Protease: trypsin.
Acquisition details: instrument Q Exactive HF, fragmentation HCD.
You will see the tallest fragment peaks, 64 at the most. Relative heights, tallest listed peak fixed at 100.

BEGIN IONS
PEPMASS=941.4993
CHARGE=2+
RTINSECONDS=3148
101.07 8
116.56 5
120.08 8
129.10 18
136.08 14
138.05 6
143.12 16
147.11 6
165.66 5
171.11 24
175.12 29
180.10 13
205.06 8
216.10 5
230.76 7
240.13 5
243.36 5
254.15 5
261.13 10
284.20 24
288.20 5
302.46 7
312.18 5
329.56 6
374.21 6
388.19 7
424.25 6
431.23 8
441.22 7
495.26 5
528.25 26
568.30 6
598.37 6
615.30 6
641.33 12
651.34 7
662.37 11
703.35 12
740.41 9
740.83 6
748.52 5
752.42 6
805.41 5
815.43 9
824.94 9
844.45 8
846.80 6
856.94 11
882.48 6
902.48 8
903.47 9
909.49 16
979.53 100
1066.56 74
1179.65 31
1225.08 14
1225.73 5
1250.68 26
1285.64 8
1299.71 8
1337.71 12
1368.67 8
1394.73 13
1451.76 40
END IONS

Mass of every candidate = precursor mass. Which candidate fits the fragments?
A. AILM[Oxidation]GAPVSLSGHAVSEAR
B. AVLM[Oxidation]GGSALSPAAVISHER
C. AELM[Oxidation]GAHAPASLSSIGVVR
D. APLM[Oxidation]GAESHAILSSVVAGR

Best fit: B
For the b and y ions, the match counts are 1 for A, 17 for B, 1 for C and 1 for D.

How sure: firm, 99%
Marked peaks:
* 143.12 = a2
* 171.11 = b2
* 175.12 = y1
* 205.06 = int(M[Oxidation]G)
* 216.10 = int(GSA)
* 240.13 = int(PAA)
* 261.13 = int(LM[Oxidation])
* 284.20 = b3
* 424.25 = b5-CH4SO
* 431.23 = b4
* 441.22 = y3
* 528.25 = y4
* 641.33 = y5
* 703.35 = b8
* 740.41 = y6
* 882.48 = y8
* 979.53 = y9
* 1066.56 = y10
* 1179.65 = y11
* 1250.68 = y12
* 1337.71 = y13
* 1394.73 = y14
* 1451.76 = y15